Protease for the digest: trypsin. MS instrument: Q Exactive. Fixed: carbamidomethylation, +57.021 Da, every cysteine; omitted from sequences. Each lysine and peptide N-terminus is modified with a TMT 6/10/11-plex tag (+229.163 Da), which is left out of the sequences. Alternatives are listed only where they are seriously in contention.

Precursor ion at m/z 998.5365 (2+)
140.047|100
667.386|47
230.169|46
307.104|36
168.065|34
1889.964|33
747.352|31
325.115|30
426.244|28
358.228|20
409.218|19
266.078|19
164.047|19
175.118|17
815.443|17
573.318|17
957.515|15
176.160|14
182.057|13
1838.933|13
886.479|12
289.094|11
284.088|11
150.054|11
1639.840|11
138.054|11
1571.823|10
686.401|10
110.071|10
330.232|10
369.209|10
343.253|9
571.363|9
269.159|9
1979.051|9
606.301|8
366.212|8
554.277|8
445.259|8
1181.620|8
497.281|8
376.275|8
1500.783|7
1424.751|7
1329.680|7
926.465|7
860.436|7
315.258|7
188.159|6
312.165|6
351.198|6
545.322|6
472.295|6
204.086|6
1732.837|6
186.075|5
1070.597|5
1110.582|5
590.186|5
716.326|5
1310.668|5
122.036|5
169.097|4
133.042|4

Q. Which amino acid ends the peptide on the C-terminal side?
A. R, arginine.

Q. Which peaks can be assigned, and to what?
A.
175.118,y1
926.465,y10
1110.582,y12
1181.620,y13
1310.668,y14
358.228,b1
445.259,b2
573.318,b3
686.401,b4
815.443,b5
886.479,b6
957.515,b7
1070.597,b8
312.165,y3-NH3
330.232,a1
545.322,a3
230.169,tag ion

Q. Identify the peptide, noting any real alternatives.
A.
1) QSQLEAALGPDGIASPGR (0.99)

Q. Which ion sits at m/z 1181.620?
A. The peak at m/z 1181.620 is the ion y13, which here means the last 13 residues (AALGPDGIASPGR), charge 1+.

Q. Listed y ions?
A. y1, y10, y12, y13 and y14.

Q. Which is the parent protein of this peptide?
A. Thyroglobulin type-1 domain-containing protein (NEMVEDRAFT_v1g113598, A7SCV6), residues 58 to 75.

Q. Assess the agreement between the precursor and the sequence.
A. Calculated m/z 998.5367 implies an error of -0.2 ppm.